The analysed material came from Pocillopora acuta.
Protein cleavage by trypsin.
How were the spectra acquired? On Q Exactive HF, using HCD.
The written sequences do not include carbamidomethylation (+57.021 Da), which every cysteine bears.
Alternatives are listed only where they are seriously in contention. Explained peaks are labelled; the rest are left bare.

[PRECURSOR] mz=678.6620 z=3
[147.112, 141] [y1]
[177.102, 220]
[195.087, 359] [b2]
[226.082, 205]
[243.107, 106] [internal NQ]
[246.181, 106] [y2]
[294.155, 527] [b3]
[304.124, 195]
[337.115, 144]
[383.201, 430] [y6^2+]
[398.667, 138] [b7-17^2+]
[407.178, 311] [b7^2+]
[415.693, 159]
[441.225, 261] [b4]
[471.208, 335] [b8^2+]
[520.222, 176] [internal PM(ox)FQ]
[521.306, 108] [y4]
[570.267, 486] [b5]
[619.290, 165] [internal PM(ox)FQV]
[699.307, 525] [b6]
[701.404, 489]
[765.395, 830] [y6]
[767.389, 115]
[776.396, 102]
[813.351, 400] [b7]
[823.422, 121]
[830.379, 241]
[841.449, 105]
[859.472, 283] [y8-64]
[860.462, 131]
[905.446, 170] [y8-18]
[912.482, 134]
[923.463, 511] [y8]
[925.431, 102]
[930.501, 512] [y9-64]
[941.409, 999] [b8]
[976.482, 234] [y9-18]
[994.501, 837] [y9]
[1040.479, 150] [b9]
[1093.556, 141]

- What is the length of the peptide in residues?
  18 residues in total.

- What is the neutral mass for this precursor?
  The m/z less the proton mass (1.00728), all multiplied by 3, is 2032.964 Da.

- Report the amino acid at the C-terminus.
  Lysine, i.e. K.

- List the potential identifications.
  GHVFEENQVAGTPM(ox)FQVK (99%)

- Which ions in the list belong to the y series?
  y1, y2, y4, y6, y8 and y9.